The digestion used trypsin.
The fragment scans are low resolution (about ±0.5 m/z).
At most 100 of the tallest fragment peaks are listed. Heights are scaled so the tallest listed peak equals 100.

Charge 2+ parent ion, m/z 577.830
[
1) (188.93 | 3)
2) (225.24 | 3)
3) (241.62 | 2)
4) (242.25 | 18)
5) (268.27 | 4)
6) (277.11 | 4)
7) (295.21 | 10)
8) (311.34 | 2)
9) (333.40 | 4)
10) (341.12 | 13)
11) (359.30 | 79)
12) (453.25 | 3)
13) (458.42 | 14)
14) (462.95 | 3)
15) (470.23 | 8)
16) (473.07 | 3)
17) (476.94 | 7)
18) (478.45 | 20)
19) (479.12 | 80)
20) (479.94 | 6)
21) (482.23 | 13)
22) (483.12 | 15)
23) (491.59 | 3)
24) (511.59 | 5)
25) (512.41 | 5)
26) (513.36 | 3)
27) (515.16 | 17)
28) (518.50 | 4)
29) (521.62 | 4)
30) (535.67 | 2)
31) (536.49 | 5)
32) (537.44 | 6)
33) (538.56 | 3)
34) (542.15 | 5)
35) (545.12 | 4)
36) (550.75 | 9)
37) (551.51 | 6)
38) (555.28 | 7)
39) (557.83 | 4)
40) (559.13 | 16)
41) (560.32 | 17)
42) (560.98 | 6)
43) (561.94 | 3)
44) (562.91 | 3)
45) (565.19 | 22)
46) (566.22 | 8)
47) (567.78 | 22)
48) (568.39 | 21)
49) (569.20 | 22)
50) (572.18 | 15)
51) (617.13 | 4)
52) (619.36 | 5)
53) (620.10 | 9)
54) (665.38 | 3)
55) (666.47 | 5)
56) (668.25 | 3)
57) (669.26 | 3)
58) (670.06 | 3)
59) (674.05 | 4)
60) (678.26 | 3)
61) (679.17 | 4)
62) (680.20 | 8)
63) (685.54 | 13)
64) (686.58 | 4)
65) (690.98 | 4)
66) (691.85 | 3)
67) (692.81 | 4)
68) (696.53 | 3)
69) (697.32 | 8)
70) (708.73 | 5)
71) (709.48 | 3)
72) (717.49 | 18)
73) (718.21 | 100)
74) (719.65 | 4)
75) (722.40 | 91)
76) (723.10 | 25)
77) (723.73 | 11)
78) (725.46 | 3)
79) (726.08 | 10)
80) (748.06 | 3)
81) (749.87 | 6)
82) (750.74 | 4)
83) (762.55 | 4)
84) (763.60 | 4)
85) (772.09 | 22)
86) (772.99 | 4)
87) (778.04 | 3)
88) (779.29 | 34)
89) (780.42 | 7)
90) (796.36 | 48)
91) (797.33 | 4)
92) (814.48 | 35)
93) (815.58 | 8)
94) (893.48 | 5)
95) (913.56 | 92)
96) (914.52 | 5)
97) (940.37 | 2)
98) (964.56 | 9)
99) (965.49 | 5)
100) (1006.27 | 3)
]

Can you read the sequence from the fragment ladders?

The neutral mass is 1153.645 Da for the 2+ precursor at m/z 577.830.

Reading from the C-terminal end, the y series starts at water plus a proton (19.018):
y? 359.30: +340.28 = an unassigned stretch
y? 458.42: +99.12 = V
y? 572.18: +113.76 = N
y? 685.54: +113.36 = L/I
y? 814.48: +128.94 = E
y? 913.56: +99.08 = V
Delta mass, final y ion to intact peptide (MH+): 241.09 = a gap (could be K/Q + L/I, in either order)

Starting from a proton (1.007), the b series reads from the N-terminus:
b2 242.25: +241.24 = a gap (could be K/Q + L/I, in either order)
b4 470.23: +227.98 = a gap (could be D + L/I, or E + V, or M + P, or N + N, in either order)
b6 697.32: +227.09 = a gap (could be A + R, or K/Q + V, or L/I + N, in either order)
b7 796.36: +99.04 = V
b8 893.48: +97.12 = P
The last b ion falls 243.16 short of MH+ minus water, which corresponds to a gap (could be D + K/Q, or E + N, or G + W, or R + S, in either order)

What the steps support is {241.24}VELNVP{243.16}; they leave the rest open. L = Leu or Ile.

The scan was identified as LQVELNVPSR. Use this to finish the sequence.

- LQ: calculated 241.143, observed 241.24
- SR: calculated 243.133, observed 243.16
The peptide's calculated mass is 1153.646 Da.

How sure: very strong
Interpreted peaks: 359.30 y3, 458.42 y4, 572.18 y5, 685.54 y6, 814.48 y7, 913.56 y8, 242.25 b2, 470.23 b4, 697.32 b6, 796.36 b7, 893.48 b8, 225.24 b2-NH3, 453.25 b4-NH3, 341.12 b3 or y3-H2O, 569.20 precursor-H2O^2+, 686.58 y6 isotope, 797.33 b7 isotope, 815.58 y7 isotope, 914.52 y8 isotope